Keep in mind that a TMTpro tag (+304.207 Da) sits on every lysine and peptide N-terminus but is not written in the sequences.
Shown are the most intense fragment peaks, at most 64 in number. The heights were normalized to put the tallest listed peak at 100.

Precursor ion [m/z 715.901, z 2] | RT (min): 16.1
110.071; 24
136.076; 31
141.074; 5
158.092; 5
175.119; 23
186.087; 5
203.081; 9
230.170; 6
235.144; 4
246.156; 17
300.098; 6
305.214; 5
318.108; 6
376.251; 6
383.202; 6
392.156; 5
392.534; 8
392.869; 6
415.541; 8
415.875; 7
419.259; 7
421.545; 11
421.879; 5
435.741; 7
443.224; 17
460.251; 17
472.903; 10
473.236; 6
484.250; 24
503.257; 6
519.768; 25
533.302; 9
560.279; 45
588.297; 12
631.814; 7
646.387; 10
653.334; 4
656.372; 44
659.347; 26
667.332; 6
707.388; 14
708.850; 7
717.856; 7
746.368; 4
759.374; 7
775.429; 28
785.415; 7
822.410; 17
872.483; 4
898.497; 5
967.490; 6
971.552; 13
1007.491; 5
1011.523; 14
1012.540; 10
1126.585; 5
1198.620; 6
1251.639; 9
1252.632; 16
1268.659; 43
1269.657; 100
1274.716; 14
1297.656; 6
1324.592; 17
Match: NNLEPVPSTR (0.99)
Calculated mass: 1429.7850 Da | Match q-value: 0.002 | Source protein: Villin-1 (Vil1, Q62468) | Organism: Mus musculus
Matched peaks: y6 at 656.372, b4 at 775.429, y1 at 175.119, y4-NH3 at 443.224, y4 at 460.251, p-NH3²⁺ at 707.388, b6 at 971.552, b3 at 646.387, y9 at 1012.540, b2 at 533.302, y7 at 785.415, b1 at 419.259, y1-NH3 at 158.092, y8 at 898.497, intact tag at 305.214, b5 at 872.483

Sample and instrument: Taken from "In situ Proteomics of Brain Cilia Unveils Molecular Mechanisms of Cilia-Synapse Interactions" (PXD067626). The sample was prepared from Mus musculus. Conditions of this sample: extract: streptavidin-enriched biotinylated proteins; fraction: fraction 4. Digestion was done with trypsin. For these spectra the fragmentation method was HCD.